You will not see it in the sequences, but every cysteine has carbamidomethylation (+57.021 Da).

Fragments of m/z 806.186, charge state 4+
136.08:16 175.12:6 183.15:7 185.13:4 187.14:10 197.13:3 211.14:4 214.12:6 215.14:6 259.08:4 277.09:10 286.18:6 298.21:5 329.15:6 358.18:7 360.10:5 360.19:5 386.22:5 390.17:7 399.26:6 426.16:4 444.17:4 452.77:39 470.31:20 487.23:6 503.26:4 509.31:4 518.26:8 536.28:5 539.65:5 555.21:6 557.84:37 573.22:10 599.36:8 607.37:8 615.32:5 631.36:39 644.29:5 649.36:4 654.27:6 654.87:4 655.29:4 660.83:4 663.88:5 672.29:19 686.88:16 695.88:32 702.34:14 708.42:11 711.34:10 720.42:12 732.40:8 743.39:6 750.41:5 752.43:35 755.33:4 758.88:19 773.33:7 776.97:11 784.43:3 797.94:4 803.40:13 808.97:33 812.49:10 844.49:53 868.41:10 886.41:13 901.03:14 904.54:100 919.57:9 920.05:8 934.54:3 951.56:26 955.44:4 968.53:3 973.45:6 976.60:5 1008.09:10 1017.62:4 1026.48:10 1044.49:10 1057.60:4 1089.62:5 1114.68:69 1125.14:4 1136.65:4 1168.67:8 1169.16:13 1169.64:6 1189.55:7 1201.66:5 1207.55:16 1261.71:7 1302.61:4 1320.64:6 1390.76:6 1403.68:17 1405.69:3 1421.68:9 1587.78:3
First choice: GGVDDEVTLSAYITIALLEM[Oxidation]PLPVTHPVVR, 99%
Modifications: oxidation on M20
Elemental formula: C145H237N35O45S
Intensity explained: 81%
From protein: Alpha-2-macroglobulin (A2M, Q7SIH1)
Protein positions: 1130-1159
Protein's organism: Bos taurus
Measured neutral mass: 3220.715 Da
Peak annotations: 136.08 = imm(Y) | 175.12 = y1+ | 183.15 = int(PL-CO) | 185.13 = int(IA) | 187.14 = int(TL-CO) | 197.13 = int(PV) | 211.14 = int(PL) | 214.12 = b3+ | 215.14 = int(TL) | 259.08 = int(EM[Oxidation]-H2O) | 277.09 = int(EM[Oxidation]) | 286.18 = int(TIA) | 298.21 = int(IAL) | 329.15 = b4+ | 358.18 = int(M[Oxidation]PL) | 360.10 = int(DDE) | 390.17 = int(LEM[Oxidation]) | 399.26 = int(ITIA) | 426.16 = b5-H2O+ | 444.17 = b5+ | 452.77 = y8++ | 470.31 = y4+ | 487.23 = int(LEM[Oxidation]P) | 503.26 = int(LLEM[Oxidation]) | 509.31 = y9++ | 539.65 = y14+++ | 555.21 = b6-H2O+ | 557.84 = y10++ | 573.22 = b6+ | 599.36 = y11-CH4SO++ | 607.37 = y5+ | 631.36 = y11++ | 644.29 = a7+ | 654.27 = b7-H2O+ | 663.88 = y12-CH4SO++ | 672.29 = b7+ | 686.88 = y12-H2O++ | 695.88 = y12++ | 708.42 = y6+ | 752.43 = y13++ | 755.33 = b8-H2O+ | 773.33 = b8+ | 776.97 = y14-CH4SO++ | 808.97 = y14++ | 812.49 = y15-CH4SO++ | 844.49 = y15++ | 868.41 = b9-H2O+ | 886.41 = b9+ | 901.03 = y16++ | 904.54 = y8+ | 951.56 = y17++ | 955.44 = b10-H2O+ | 973.45 = b10+ | 1008.09 = y18++ | 1017.62 = y9+ | 1026.48 = b11-H2O+ | 1044.49 = b11+ | 1089.62 = y19++ | 1114.68 = y10+ | 1125.14 = y20++ | 1189.55 = b12-H2O+ | 1207.55 = b12+ | 1261.71 = y11+ | 1320.64 = b13+ | 1390.76 = y12+ | 1403.68 = b14-H2O+ | 1421.68 = b14+ | 1587.78 = b16-H2O+

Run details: Origin (species): Mus musculus. Conditions of this sample: strain: MIN6; material: small extracellular vesicles from beta cells. Peptides were produced with trypsin as the protease. The measurements used Orbitrap Fusion Lumos as the mass spectrometer and HCD for fragmentation.